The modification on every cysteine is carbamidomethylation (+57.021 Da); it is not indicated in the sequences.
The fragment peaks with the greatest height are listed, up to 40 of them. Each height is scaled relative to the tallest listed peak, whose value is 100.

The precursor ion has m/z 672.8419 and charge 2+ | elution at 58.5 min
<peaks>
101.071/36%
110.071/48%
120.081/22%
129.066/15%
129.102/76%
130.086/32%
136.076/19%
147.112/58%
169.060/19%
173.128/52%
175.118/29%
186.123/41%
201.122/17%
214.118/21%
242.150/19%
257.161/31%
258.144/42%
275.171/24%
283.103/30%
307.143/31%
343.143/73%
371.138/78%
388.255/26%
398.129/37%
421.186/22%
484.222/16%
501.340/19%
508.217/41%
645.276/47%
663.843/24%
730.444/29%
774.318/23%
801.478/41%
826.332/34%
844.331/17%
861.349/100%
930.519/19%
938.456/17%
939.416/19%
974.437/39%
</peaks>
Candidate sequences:
* QGNDEATQLLQK	99%
Mods: none; Formula: C55H93N17O22; Theoretical neutral mass: 1343.6681 Da; Precursor error: +0.8 ppm; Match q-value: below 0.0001; Order not fixed by the main ion series: Q1-D4, T7-Q8
Interpreted peaks: y1 at 147.112; y2 at 275.171; y3 at 388.255; y4 at 501.340; y6 at 730.444; y7 at 801.478; y8 at 930.519; b8 at 844.331; y1-H2O at 129.102; y1-NH3 at 130.086; y2-H2O at 257.161; y2-NH3 at 258.144; b2-NH3 at 169.060; b3-NH3 at 283.103; b4-NH3 at 398.129; b8-H2O at 826.332; b9-H2O at 939.416; a1 at 101.071; precursor-H2O^2 at 663.843

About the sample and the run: Organism(s): Mytilus edulis. Experimental condition: material: digestive gland mitochondria; extract: phosphoprotein enrichment; treatment: normoxic control. Protease for the digest: trypsin. Instrument = Q Exactive.